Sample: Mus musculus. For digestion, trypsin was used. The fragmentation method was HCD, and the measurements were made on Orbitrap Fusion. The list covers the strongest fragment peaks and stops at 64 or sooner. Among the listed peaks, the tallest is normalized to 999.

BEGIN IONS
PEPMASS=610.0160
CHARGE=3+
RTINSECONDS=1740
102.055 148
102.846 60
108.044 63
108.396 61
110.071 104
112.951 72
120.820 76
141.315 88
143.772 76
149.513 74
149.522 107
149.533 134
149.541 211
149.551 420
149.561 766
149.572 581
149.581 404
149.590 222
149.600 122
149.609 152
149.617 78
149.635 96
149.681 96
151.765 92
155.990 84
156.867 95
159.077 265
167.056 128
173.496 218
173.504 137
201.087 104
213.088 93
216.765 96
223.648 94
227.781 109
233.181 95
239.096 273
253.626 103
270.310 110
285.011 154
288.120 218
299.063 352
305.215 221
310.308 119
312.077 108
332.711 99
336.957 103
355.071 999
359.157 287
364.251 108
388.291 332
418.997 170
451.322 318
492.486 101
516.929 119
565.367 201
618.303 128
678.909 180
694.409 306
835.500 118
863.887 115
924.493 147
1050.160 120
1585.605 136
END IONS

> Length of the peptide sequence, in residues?
Peptide length = 11 residues.

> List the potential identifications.
TGEALK[TMTpro]TEENK[TMTpro]
Estimated probability: 99%
Runners-up: none

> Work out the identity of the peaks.
451.322 -> y1, 565.367 -> y2, 694.409 -> y3, 924.493 -> y5, 678.909 -> y6++, 835.500 -> y9++, 159.077 -> b2, 288.120 -> b3, 359.157 -> b4, 102.055 -> imm. E, 305.215 -> tag ion

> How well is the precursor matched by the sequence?
The error is +1.5 ppm relative to the theoretical m/z of 610.0151.

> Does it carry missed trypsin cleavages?
Cleavage did not occur after K6; the total is 1.